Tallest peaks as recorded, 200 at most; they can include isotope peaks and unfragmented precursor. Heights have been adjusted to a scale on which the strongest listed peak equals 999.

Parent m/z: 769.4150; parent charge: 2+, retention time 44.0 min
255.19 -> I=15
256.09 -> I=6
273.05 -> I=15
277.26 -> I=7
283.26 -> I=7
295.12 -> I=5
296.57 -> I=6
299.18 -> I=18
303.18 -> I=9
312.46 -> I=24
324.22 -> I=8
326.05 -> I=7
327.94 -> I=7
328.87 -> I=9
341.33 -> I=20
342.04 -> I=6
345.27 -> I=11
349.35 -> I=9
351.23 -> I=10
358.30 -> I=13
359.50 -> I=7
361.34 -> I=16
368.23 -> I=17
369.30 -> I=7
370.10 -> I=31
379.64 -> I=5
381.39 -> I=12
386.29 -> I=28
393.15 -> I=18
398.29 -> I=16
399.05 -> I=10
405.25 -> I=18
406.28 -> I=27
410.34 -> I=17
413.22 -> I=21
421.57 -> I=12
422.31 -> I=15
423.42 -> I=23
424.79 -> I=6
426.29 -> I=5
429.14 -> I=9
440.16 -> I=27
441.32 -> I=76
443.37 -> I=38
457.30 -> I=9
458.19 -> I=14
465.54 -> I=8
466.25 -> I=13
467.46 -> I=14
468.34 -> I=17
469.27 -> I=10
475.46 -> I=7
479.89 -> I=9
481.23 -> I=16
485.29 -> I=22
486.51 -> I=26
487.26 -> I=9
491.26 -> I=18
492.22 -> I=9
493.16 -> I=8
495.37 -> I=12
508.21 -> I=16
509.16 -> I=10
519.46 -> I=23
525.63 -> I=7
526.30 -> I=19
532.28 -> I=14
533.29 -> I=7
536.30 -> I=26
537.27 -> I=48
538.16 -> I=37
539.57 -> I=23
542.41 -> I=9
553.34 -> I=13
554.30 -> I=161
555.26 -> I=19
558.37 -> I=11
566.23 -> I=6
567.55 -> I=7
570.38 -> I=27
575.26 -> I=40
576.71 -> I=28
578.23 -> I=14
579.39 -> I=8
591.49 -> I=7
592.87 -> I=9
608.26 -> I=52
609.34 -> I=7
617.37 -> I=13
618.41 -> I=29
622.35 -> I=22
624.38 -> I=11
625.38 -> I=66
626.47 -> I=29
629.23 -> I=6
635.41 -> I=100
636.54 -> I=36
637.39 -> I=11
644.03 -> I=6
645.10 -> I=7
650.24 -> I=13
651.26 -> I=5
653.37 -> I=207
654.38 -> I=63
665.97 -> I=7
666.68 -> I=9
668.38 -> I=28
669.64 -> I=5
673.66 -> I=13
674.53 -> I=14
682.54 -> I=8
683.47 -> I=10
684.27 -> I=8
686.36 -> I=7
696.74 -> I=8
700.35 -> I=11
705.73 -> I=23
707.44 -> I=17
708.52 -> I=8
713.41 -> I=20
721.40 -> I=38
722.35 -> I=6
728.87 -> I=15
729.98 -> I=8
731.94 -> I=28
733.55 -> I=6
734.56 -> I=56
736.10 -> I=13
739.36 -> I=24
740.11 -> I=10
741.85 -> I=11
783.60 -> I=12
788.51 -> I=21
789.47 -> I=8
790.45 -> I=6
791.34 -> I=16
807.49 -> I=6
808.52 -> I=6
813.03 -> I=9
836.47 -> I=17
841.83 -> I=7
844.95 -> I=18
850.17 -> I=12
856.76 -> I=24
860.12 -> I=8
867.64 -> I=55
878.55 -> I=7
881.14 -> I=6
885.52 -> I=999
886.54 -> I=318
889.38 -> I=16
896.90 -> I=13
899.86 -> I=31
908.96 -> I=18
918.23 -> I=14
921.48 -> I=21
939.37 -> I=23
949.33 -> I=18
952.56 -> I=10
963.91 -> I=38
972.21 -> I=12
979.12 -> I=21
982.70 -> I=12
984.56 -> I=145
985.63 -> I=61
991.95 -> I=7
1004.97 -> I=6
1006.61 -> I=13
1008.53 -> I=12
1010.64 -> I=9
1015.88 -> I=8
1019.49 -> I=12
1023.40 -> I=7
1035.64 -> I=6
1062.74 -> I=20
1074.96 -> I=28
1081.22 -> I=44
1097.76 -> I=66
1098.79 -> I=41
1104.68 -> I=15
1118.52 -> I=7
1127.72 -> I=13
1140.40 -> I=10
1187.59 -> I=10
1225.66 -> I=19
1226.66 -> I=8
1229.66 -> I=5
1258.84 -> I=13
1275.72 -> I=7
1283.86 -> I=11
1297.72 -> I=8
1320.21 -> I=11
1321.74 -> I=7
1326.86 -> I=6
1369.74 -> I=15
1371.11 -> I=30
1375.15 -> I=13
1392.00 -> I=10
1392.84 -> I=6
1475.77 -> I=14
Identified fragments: a_5 = 413.22, b_5-H2O = 423.42, b_5 = 441.32, y_9++ = 443.37, b_6-H2O = 536.30, b_6-NH3 = 537.27, b_6 = 554.30, b_6 13C = 555.26, y_5 = 575.26, a_7 = 625.38, b_7-H2O = 635.41, b_7 = 653.37, b_7 13C = 654.38, y_8 = 788.51, y_9 = 885.52, y_9 13C = 886.54, y_10 = 984.56, y_10 13C = 985.63, b_12 = 1062.74, y_11 = 1097.76, y_11 13C = 1098.79
Interpretation: PASGQLVPGGVVEEAK (prob. 0.99)
Formula: C67H112N18O23; Calculated mass: 1536.8148 Da; Mass error: +0.4 ppm; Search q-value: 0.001; Source protein: 2-iminobutanoate/2-iminopropanoate deaminase (RIDA, A0A8D0NPR8); Residues: 41-56; Organism: Sus scrofa; Precursor neutral mass: 1536.815 Da; Cleavage: one end was not made by the enzyme; Order not fixed by the main ion series: P1-Q5, G9-V11, E13-K16

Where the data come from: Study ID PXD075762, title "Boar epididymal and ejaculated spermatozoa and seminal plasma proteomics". Organism of origin: Sus scrofa domesticus. Sample details: strain: Pietrain; material: epididymal spermatozoa; health: mature fertile; fraction: gel band 18; extract: SDS extraction, SDS-PAGE in-gel tryptic digest. Protease used: trypsin. The instrument in this experiment was LTQ Orbitrap Velos; ions were fragmented by CID. Expect fragment mass errors of up to 0.5 m/z.